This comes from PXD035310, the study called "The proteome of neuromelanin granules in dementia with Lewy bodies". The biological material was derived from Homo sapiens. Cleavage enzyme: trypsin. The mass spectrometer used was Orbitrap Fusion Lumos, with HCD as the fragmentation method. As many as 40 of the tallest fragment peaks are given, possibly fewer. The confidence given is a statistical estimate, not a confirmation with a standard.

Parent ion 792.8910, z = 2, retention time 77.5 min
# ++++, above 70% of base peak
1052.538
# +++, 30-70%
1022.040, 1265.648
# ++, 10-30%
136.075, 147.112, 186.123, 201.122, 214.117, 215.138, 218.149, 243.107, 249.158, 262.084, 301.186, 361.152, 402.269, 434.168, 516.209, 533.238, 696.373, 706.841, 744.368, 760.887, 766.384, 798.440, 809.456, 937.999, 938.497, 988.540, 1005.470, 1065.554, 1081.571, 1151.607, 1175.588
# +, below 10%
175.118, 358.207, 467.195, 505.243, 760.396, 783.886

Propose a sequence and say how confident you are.
TSMNVNEIFM(ox)AIAK (0.99)

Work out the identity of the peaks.
147.112 y1; 218.149 y2; 402.269 y4; 696.373 y6; 809.456 y7; 938.497 y8; 1052.538 y9; 1151.607 y10; 1265.648 y11; 434.168 b4; 533.238 b5; 201.122 y2-NH3; 988.540 y9-CH4SO; 516.209 b5-NH3; 505.243 a5; 760.887 p-CH4SO^2; 783.886 p-H2O^2; 186.123 int NV-CO; 214.117 int NV

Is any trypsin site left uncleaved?
The peptide contains none.

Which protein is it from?
Ras-related protein Rab-5A (RAB5A, P20339), residues 166 to 179.